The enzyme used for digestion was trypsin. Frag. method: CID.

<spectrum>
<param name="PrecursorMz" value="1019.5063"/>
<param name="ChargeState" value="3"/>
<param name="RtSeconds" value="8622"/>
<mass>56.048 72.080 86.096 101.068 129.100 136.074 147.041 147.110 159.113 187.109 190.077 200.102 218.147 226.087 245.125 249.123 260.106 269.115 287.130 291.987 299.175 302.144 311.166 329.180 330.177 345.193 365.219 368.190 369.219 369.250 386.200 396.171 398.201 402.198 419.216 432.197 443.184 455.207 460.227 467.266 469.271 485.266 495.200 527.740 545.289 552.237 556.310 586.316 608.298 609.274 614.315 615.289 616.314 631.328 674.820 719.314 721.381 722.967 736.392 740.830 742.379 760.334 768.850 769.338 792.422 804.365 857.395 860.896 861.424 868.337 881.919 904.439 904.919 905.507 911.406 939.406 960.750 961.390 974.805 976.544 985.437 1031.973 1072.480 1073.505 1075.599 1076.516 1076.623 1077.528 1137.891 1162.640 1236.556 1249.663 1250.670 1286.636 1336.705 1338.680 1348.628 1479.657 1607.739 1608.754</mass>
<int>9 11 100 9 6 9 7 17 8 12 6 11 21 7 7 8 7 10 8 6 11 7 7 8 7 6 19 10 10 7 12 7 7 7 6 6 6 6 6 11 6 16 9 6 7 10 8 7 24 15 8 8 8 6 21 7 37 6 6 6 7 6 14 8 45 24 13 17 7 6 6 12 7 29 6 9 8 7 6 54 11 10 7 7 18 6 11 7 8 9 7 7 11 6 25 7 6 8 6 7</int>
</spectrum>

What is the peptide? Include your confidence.
AQSVVEQDGASYLMGAISSSVALALNEFAK, 99%

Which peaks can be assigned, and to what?
imm(V)	72.080
imm(L/I)	86.096
y1-18	129.100
imm(Y)	136.074
y1	147.110
b2	200.102
y2	218.147
MGA internal	260.106
b3	287.130
GAIS internal	329.180
y3	365.219
b4-18	368.190
ALAL internal	369.250
b4	386.200
b5-18	467.266
b5	485.266
a6	586.316
y5	608.298
b6	614.315
y6	721.381
b7	742.379
y7	792.422
b8	857.395
y8	905.507
y9	976.544
b10	985.437
b11	1072.480
y10	1075.599
y11	1162.640
y12	1249.663
y25^2	1286.636
y13	1336.705
b13	1348.628
b14	1479.657
b16	1607.739
b16 isotope	1608.754

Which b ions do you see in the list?
b2, b3, b4, b5, b6, b7, b8, b10, b11, b13, b14 and b16.

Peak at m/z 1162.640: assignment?
You are looking at y11 at m/z 1162.640, which corresponds to the last 11 residues (SVALALNEFAK), charge 1+.

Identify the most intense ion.
The m/z 86.096 peak is imm(L/I), meaning the immonium ion of leucine or isoleucine.

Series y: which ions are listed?
y1, y2, y3, y5, y6, y7, y8, y9, y10, y11, y12, y13 and y25.